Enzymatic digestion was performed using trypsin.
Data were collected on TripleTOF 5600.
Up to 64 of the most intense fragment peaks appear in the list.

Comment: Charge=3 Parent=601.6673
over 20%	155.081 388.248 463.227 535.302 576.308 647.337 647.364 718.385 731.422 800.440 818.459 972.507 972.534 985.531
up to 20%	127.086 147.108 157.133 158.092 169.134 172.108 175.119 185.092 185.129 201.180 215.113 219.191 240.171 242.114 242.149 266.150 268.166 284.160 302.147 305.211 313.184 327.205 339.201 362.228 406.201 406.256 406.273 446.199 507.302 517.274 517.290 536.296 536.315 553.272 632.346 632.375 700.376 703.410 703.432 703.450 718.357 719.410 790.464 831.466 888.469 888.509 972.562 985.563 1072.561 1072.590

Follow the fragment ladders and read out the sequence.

The precursor sits at m/z 601.6673 with charge 3+, so the neutral mass is 1801.980 Da.

Stepping through the y ions from the C-terminus, beginning from water plus a proton (19.018):
y1 175.119: +156.101 = R
y 406.201: +231.082 = a gap that fits A + C(+57.02) (order open)
y 463.227: +57.026 = G
y 576.308: +113.081 = L/I
y 647.337: +71.029 = A
y 718.385: +71.048 = A
y 831.466: +113.081 = L/I
y 985.531: +154.065 = a gap that fits G + P (order open)
y 1072.561: +87.030 = S
Remainder from the last y ion to MH+: 730.43 = an unread stretch

b-ion ladder, read starting at the N-terminus, from a single proton (1.007):
b1 406.256: +405.249 = T with the terminal +304.21
b2 535.302: +129.046 = E
b3 632.346: +97.044 = P
b4 731.422: +99.076 = V
b5 818.459: +87.037 = S
b7 972.534: +154.075 = a gap that fits G + P (order open)

Partial sequence: [iTRAQ8plex]-TEPVS[154.075]LAALG[231.082]R. L stands for leucine or isoleucine, which have the same mass.

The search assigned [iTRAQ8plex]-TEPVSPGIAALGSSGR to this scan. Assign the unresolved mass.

154.075 = PG (calculated 154.074)
231.082 = SSG (calculated 231.086)
Calculated mass 1801.984 Da; observed 1801.980 Da.

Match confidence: 99%
What each peak is:
- 127.09: internal PG-CO
- 155.08: internal PG
- 157.13: internal IA-CO
- 158.09: y1-NH3
- 175.12: y1
- 185.09: internal SP
- 185.13: internal IA
- 215.11: y2-NH3
- 242.11: internal SPG
- 242.15: internal GIA
- 266.15: internal PVS-H2O
- 268.17: internal PGI
- 284.16: internal PVS
- 302.15: y3-NH3
- 305.21: tag ion
- 313.18: internal GIAA
- 339.20: internal PGIA
- 406.20: y4
- 406.26: b1
- 446.20: y5-NH3
- 463.23: y5
- 507.30: a2
- 517.29: b2-H2O
- 535.30: b2
- 576.31: y6
- 632.35: b3
- 647.34: y7
- 700.38: y8-H2O
- 703.43: a4
- 718.39: y8
- 731.42: b4
- 790.46: a5
- 800.44: b5-H2O
- 818.46: b5
- 831.47: y9
- 972.53: b7
- 985.53: y11
- 1072.56: y12